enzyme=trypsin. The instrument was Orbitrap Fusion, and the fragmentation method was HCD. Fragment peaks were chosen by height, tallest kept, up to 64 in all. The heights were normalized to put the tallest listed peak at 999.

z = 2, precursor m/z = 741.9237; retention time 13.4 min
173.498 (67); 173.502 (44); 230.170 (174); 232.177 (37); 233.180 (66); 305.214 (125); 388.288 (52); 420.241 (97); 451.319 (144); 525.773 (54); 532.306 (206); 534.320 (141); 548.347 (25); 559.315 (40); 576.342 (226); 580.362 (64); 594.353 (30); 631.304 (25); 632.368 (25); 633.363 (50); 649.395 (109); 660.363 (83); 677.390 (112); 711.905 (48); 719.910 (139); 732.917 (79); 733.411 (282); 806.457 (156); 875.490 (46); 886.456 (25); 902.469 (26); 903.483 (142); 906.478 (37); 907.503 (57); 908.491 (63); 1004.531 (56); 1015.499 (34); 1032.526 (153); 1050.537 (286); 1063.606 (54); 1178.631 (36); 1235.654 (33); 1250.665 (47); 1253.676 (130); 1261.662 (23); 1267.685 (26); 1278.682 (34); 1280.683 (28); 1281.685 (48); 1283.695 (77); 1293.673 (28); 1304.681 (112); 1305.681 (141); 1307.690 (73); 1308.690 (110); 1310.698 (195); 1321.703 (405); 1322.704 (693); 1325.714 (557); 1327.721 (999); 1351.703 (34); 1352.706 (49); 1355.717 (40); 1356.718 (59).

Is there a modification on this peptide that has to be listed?
Yes, it is modified: a TMTpro tag on the N-terminus and a TMTpro tag on K7.

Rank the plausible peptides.
1) (tmtpro)-DRTPEEK(tmtpro), probability 99%

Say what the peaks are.
305.214 [cleaved tag]; 420.241 [b(1)]; 451.319 [y(1)]; 532.306 [y(6)++]; 548.347 [a(2)]; 559.315 [b(2)-NH3]; 576.342 [b(2)]; 580.362 [y(2)]; 649.395 [a(3)]; 660.363 [b(3)-NH3]; 677.390 [b(3)]; 732.917 [parent-H2O++]; 733.411 [parent-NH3++]; 806.457 [y(4)]; 875.490 [a(5)]; 886.456 [b(5)-NH3]; 903.483 [b(5)]; 907.503 [y(5)]; 1004.531 [a(6)]; 1015.499 [b(6)-NH3]; 1032.526 [b(6)]; 1063.606 [y(6)]